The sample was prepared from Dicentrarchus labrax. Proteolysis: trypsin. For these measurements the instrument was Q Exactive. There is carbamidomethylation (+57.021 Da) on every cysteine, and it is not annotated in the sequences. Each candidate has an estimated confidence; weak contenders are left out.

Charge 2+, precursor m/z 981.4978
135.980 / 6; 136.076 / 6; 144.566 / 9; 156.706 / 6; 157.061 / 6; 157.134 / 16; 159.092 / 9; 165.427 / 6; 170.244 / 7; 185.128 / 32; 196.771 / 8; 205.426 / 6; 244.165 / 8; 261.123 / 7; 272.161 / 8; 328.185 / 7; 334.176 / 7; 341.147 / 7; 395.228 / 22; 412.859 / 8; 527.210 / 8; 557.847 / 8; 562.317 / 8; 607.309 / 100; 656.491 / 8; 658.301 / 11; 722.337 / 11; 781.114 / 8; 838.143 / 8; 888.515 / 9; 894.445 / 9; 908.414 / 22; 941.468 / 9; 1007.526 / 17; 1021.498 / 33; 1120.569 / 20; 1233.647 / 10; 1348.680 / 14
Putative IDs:
1. IAVGSDADLVLWDPDFTK, probability 99%
PTMs: none
Formula: C90H136N20O29
Calculated mass: 1960.9782 Da
Precursor error: +1.4 ppm
Bond coverage: 9 of 17
From protein: Dihydropyrimidinase like 2b (dpysl2b, A0A8C4ERD1)
Position in protein: 490-507
Protein's organism: Dicentrarchus labrax
Observed mass: 1960.981 Da
Order taken from the database: I1-A2, V3-A7, P14-D15, F16-K18
Fragment assignments:
* 607.31 = y5
* 1021.50 = y8
* 185.13 = b2
* 908.41 = y7
* 395.23 = y3
* 1120.57 = y9
* 157.13 = a2
* 1348.68 = y11
* 722.34 = y6
* 1233.65 = y10
* 159.09 = Imm-W
* 328.19 = internal DLV